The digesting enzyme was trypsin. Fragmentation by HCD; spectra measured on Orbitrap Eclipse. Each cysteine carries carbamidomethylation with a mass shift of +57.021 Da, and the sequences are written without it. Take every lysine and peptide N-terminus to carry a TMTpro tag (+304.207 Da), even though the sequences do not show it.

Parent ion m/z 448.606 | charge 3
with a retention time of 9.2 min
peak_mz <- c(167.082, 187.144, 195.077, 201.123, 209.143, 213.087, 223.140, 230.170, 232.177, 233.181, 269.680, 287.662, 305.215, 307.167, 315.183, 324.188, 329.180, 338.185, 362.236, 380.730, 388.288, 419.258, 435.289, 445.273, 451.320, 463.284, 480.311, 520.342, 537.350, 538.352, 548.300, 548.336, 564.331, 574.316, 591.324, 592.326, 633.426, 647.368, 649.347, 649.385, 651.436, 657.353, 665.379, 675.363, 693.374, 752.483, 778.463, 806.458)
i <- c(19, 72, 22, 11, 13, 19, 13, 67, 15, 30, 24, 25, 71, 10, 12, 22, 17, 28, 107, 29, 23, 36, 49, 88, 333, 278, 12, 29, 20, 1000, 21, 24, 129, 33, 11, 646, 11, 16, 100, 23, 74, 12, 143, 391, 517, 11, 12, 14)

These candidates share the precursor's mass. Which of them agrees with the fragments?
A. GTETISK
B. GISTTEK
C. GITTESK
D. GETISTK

Answer: A
Ion types: b and y; matched: 10 for A, 2 for B, 5 for C and 4 for D.

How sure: 0.99
Explained peaks: 538.352: y2; 592.326: b3; 693.374: b4; 675.363: b4-H2O; 451.320: y1; 463.284: b2; 665.379: a4; 564.331: a3; 362.236: b1; 445.273: b2-H2O; 651.436: y3; 305.215: cleaved tag; 435.289: a2; 574.316: b3-H2O; 520.342: y2-H2O; 269.680: y2^2+; 806.458: b5; 778.463: a5; 752.483: y4; 633.426: y3-H2O; 201.123: internal-IS